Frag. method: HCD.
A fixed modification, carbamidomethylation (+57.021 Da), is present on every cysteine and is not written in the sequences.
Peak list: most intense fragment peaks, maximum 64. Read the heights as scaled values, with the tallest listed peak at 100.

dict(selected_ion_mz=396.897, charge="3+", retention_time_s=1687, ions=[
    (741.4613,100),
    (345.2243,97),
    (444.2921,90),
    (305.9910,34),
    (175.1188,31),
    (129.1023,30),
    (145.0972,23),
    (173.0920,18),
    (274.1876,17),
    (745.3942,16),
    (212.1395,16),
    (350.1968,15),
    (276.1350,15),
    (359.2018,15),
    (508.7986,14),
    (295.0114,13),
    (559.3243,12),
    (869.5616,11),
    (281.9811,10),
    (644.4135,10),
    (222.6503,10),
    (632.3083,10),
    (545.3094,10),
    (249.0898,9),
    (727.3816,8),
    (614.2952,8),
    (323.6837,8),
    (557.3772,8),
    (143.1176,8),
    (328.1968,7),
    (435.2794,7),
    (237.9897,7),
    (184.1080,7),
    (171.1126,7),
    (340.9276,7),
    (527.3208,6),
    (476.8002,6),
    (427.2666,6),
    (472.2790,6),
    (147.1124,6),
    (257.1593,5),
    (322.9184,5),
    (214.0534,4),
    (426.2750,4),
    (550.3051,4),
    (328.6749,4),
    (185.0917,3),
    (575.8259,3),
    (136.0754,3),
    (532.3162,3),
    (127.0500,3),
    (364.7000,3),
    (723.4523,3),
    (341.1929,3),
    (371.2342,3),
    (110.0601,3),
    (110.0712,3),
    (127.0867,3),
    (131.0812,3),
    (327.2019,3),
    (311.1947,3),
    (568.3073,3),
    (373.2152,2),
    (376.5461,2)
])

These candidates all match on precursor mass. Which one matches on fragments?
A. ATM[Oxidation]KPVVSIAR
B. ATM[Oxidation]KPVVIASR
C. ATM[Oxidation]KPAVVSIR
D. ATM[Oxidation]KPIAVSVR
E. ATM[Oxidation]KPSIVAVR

Answer: E
b and y ions that find a matching peak: 9 for A, 9 for B, 9 for C, 10 for D and 16 for E.

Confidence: high, 99%
Ion assignments: 175.1188 y1, 274.1876 y2, 345.2243 y3, 444.2921 y4, 222.6503 y4++, 557.3772 y5, 644.4135 y6, 741.4613 y7, 371.2342 y7++, 869.5616 y8, 435.2794 y8++, 508.7986 y9++, 559.3243 y10++, 373.2152 y10+++, 173.0920 b2, 632.3083 b6, 745.3942 b7, 257.1593 y2-NH3, 328.1968 y3-NH3, 427.2666 y4-NH3, 723.4523 y7-H2O, 426.2750 y8-H2O++, 476.8002 y9-CH4SO++, 527.3208 y10-CH4SO++, 568.3073 b6-CH4SO, 614.2952 b6-H2O, 727.3816 b7-H2O, 145.0972 a2, 143.1176 internal-VA-CO, 171.1126 internal-VA, 185.0917 internal-PS, 249.0898 internal-TM[Oxidation], 276.1350 internal-M[Oxidation]K